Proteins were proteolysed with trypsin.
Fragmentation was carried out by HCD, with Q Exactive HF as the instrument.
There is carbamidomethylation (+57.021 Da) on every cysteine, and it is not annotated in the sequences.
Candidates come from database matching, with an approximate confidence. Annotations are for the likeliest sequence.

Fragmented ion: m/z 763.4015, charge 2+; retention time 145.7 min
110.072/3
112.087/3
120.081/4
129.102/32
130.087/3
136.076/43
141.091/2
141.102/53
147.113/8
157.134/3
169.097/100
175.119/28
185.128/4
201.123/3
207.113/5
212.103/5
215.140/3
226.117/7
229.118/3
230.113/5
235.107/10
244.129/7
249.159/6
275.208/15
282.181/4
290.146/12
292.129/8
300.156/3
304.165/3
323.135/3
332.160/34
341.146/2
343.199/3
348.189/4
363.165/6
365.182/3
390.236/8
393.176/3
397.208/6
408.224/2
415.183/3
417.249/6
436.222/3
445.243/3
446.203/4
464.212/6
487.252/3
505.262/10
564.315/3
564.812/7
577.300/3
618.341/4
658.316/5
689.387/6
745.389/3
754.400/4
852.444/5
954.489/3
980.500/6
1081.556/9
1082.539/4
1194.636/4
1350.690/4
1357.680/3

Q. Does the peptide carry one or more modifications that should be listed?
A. None to report.

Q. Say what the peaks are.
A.
147.113 → y1 +K
275.208 → y2 +K
390.236 → y3 +D
505.262 → y4 +D
618.341 → y5 +I
689.387 → y6 +A
852.444 → y7 +Y
980.500 → y9 +GA
1081.556 → y10 +T
1194.636 → y11 +L
169.097 → b2 +PA
332.160 → b3 +Y
445.243 → b4 +L
129.102 → y1-H2O
130.087 → y1-NH3
487.252 → y4-H2O
141.102 → a2
304.165 → a3
417.249 → a4
754.400 → prec-H2O^2
157.134 → int(AI-CO)
185.128 → int(AI)
201.123 → int(ID-CO)
207.113 → int(AY-CO)
212.103 → int(TGA-H2O)
215.140 → int(LT)
229.118 → int(ID)
230.113 → int(TGA)
235.107 → int(AY)
244.129 → int(DK)
292.129 → int(GAY)
300.156 → int(AID)
343.199 → int(LTGA)
348.189 → int(AYL)
363.165 → int(GAYA)
393.176 → int(TGAY)
415.183 → int(AIDD)
136.076 → imm(Y)

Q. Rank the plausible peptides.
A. PAYLTGAYAIDDKK (99%)

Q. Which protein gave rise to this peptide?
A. Uncharacterized protein (CHLRE_09g392867v5, A0A2K3DCH9), residues 1688 to 1701; it is shared, with other genes numbering 1.

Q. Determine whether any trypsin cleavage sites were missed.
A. The chain stayed uncut after K13, which makes 1.

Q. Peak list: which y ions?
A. y1, y2, y3, y4, y5, y6, y7, y9, y10 and y11.

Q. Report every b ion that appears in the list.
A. b2, b3 and b4.